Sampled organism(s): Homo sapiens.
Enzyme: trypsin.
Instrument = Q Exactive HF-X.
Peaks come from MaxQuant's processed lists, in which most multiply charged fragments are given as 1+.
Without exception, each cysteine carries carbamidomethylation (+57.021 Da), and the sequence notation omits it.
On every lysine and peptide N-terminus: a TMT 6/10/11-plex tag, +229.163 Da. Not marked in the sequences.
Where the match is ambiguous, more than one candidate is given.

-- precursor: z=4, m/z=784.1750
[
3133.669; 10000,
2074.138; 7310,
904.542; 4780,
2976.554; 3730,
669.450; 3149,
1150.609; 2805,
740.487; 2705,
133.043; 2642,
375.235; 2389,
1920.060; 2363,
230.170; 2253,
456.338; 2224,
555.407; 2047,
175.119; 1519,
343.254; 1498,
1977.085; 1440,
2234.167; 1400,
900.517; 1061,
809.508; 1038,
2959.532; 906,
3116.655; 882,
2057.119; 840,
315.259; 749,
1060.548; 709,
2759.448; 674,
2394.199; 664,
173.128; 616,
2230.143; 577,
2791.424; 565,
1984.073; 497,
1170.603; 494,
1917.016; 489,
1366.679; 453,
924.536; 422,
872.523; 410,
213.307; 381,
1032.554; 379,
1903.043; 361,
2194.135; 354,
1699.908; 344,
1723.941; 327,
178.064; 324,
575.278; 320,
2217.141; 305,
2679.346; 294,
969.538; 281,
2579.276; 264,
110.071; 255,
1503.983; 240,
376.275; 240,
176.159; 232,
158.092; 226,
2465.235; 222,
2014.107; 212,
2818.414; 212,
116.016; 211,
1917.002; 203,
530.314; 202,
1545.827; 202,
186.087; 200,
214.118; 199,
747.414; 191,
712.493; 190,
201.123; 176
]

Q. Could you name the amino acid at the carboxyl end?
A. Arginine, written R.

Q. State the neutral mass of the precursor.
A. Multiplying (m/z − 1.00728) by 4 gives a neutral mass of 3132.671 Da.

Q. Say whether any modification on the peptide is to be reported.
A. No modifications to list.

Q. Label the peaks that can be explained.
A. 175.12 (y1 +R); 375.24 (y3 +SI); 904.54 (y6 +GKD); 1150.61 (y8 +MD); 1366.68 (y10 +TD); 1723.94 (y11 +K); 1920.06 (y13 +PV); 1977.09 (y14 +G); 2074.14 (y15 +P); 2234.17 (y16 +C); 2394.20 (y17 +C); 2465.24 (y18 +A); 2579.28 (y19 +N); 2791.42 (y21 +LV); 343.25 (b1 +I); 456.34 (b2 +L); 555.41 (b3 +V); 669.45 (b4 +N); 740.49 (b5 +A); 900.52 (b6 +C); 1060.55 (b7 +C); 1984.07 (b14); 2230.14 (b16 +MD); 2759.45 (b19 +GKD); 158.09 (y1-NH3); 1903.04 (y13-NH3); 2057.12 (y15-NH3); 2217.14 (y16-NH3); 315.26 (a1); 712.49 (a5); 872.52 (a6); 1032.55 (a7); 3133.67 (precursor); 173.13 (int(SI-CO)); 186.09 (int(NA)); 201.12 (int(SI)); 214.12 (int(VN)); 530.31 (int(DGK)); 809.51 (int(PGPVKT)); 133.04 (imm(C(cam))); 230.17 (cleaved tag)

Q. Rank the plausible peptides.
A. ILVNACCPGPVKTDMDGKDSIR (99%)

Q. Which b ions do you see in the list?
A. b1, b2, b3, b4, b5, b6, b7, b14, b16 and b19.

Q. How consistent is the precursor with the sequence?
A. Since the calculated m/z is 784.1748, the error works out to +0.2 ppm.

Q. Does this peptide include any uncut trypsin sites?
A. 2 in total, after K12 and K18.

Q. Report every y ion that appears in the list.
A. y1, y3, y6, y8, y10, y11, y13, y14, y15, y16, y17, y18, y19 and y21.